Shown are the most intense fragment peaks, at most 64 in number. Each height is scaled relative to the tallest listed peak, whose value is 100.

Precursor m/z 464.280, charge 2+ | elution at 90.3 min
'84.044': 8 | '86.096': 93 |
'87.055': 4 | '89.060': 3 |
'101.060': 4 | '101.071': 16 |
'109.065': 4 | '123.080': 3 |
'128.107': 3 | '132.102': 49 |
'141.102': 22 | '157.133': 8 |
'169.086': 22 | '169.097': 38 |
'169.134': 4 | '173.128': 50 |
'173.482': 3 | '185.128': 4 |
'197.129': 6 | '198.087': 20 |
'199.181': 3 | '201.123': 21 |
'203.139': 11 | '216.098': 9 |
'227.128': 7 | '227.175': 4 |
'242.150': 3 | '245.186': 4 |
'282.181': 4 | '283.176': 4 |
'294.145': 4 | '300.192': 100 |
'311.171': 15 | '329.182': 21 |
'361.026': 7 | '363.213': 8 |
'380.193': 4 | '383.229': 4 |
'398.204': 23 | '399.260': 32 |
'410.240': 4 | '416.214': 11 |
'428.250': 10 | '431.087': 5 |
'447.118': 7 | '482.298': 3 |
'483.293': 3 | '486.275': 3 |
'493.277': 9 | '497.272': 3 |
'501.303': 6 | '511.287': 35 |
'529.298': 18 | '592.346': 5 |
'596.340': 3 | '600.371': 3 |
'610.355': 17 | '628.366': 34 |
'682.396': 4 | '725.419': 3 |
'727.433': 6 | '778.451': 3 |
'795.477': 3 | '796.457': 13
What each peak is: 132.102: y1, 203.139: y2, 300.192: y3, 399.260: y4, 727.433: y7, 201.123: b2, 329.182: b3, 416.214: b4, 529.298: b5, 628.366: b6, 725.419: b7, 796.457: b8, 185.128: y2-H2O, 282.181: y3-H2O, 311.171: b3-H2O, 398.204: b4-H2O, 511.287: b5-H2O, 610.355: b6-H2O, 778.451: b8-H2O, 173.128: a2, 501.303: a5, 600.371: a6, 141.102: internal PA-CO, 169.097: internal PA, 169.134: internal VP-CO, 197.129: internal VP, 198.087: internal QS-H2O, 216.098: internal QS, 242.150: internal IQ, 428.250: internal QSIV, 84.044: Imm-Q-NH3, 86.096: Imm-L/I, 101.071: Imm-Q
Proposed peptide: SIQSIVPAL
Conf.: 0.99
Formula: C42H74N10O13 | Calculated mass: 926.5437 Da | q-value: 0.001 | Stretches of unproven order: S1-I2

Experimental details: The sample was prepared from Homo sapiens. Conditions of this sample: run type: fraction series; strain: SK-N-MC expressing HLA-A*02:01; material: cells; health: Ewing sarcoma; treatment: interferon gamma; dose: 100 IU/mL; time: 24 h; extract: HLA class I peptides (bb7.2 immunoprecipitation); fraction: 6. Which protease was used? None; the peptides were measured undigested. These are HCD spectra acquired on Orbitrap Fusion.